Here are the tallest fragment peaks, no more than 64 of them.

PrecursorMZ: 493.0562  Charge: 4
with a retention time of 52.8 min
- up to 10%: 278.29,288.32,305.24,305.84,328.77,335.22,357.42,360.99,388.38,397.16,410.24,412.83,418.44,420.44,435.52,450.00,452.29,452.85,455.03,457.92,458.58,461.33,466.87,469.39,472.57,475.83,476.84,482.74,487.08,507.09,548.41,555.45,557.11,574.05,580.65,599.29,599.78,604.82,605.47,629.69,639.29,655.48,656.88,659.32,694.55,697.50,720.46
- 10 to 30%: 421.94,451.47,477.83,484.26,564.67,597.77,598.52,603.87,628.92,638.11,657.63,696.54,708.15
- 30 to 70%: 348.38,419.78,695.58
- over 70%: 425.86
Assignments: 348.38 = y(3) 2+ or b(4)-H2O 2+; 412.83 = b(5)-H2O 2+; 418.44 = b(1); 419.78 = y(5) 3+; 421.94 = b(5) 2+; 425.86 = b(6) 3+; 451.47 = y(1); 452.29 = y(1) 13C; 472.57 = y(7) 3+; 555.45 = b(2); 564.67 = y(4) 2+; 598.52 = y(2); 628.92 = y(5) 2+ or b(6)-H2O 2+; 638.11 = b(6) 2+; 657.63 = y(6) 2+; 695.58 = y(3); 696.54 = y(3) 13C; 708.15 = y(7) 2+
Assignment: [+304.2071]-IHTGEK[+304.2071]PFK[+304.2071] (prob. 0.85); alternatively [+304.2071]-LHTGEK[+304.2071]PFK[+304.2071] (prob. 0.15)
The I/L forms fit the peaks equally well.
Formula: C73[13C]21H152N16[15N]6O22 | Precursor mass error: -1.1 ppm | Matched intensity: 63% | Backbone bonds with an ion: 8 of 8 | Stretches of unproven order: none

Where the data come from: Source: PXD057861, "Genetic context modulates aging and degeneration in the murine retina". This one is from Mus musculus. enzyme=trypsin. The instrument in this experiment was Orbitrap Eclipse; ions were fragmented by CID. Fragment tolerance: 0.5 m/z.